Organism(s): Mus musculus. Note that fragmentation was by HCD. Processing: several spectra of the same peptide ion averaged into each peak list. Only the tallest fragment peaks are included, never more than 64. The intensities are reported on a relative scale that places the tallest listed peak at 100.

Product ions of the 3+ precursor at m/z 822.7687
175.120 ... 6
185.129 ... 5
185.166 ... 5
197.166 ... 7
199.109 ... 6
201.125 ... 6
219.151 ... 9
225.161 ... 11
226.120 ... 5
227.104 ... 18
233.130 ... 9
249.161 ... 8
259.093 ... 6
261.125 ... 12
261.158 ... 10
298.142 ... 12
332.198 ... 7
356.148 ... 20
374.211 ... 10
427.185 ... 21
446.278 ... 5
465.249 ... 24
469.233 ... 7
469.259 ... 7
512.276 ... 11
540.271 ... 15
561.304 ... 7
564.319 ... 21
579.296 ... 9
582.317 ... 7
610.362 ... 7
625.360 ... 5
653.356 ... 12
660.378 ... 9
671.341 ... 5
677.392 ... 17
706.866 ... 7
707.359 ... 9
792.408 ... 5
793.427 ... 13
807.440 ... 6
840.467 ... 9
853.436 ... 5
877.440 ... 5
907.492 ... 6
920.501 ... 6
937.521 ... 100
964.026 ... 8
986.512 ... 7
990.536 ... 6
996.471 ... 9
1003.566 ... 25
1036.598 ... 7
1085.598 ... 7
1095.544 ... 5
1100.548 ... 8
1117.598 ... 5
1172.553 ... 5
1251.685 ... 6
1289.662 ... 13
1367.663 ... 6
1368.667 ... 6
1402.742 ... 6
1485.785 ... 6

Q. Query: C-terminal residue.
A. That is lysine (K).

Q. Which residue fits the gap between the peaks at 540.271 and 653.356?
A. Observed 113.085, residue mass 113.084, matched to leucine or isoleucine (L/I).

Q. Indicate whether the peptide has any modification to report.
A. None to report.

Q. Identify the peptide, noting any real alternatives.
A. APEEILAEKSFNTVPYIVGFNK
Confidence: 99%

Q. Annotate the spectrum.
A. 261.158 = y(2), 465.249 = y(4), 233.130 = y(4)++, 564.319 = y(5), 840.467 = y(7), 937.521 = y(8), 1036.598 = y(9), 1251.685 = y(11), 1485.785 = y(13), 807.440 = y(14)++, 907.492 = y(16)++, 964.026 = y(17)++, 298.142 = b(3), 427.185 = b(4), 540.271 = b(5), 653.356 = b(6), 853.436 = b(8), 660.378 = y(6)-NH3, 920.501 = y(8)-NH3, 706.866 = b(13)-H2O++, 707.359 = b(13)-NH3++, 512.276 = a(5), 625.360 = a(6), 185.129 = int LA, 199.109 = int PE-CO, 201.125 = int TV, 227.104 = int PE, 259.093 = int EE, 261.125 = int PY, 356.148 = int PEE, 374.211 = int PYI, 469.233 = int PEEI, 582.317 = int PEEIL

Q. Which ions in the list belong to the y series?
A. y2, y4, y5, y7, y8, y9, y11, y13, y14, y16 and y17.

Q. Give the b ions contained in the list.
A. b3, b4, b5, b6 and b8.

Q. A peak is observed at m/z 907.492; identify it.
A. Identity of m/z 907.492: y(16)++ - the last 16 residues (AEKSFNTVPYIVGFNK), charge 2+.